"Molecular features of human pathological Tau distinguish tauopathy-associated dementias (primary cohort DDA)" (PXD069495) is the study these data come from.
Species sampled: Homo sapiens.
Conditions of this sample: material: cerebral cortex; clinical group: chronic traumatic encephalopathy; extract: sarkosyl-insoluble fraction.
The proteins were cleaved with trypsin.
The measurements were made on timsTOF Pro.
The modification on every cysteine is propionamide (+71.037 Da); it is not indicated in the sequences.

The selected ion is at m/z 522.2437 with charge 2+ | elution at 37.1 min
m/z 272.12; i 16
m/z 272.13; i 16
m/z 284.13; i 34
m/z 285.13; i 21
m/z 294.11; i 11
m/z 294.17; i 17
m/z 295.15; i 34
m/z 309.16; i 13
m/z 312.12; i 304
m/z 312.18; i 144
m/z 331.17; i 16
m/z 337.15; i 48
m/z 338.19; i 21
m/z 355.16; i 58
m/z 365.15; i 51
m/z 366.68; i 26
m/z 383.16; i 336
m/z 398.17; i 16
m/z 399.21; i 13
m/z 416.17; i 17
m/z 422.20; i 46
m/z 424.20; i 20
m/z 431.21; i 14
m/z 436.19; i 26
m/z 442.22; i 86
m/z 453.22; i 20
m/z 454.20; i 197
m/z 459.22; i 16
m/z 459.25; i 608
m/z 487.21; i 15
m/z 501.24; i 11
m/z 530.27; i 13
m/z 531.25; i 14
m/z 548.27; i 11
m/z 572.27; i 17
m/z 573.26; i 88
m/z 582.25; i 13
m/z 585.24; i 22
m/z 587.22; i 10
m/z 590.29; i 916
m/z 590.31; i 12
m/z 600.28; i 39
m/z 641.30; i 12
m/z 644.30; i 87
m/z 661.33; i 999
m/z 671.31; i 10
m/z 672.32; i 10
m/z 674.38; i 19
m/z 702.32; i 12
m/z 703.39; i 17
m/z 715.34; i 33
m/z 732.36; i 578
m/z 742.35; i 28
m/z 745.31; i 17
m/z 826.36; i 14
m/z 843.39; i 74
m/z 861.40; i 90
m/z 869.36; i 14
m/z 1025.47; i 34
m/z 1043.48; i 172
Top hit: [Gln->pyro-Glu]-QAEADRSQR
How sure: favoured
Also possible: -
Precursor neutral mass: 1042.473 Da
Fragment ions:
  272.13 internal DR
  294.11 b3-H2O+
  312.12 b3+
  331.17 y5++
  365.15 b4-H2O+
  366.68 y6++
  383.16 b4+
  422.20 y7-H2O++
  431.21 y7++
  644.30 y5-NH3+
  661.33 y5+
  715.34 y6-NH3+
  732.36 y6+
  843.39 y7-H2O+
  861.40 y7+
  869.36 b8+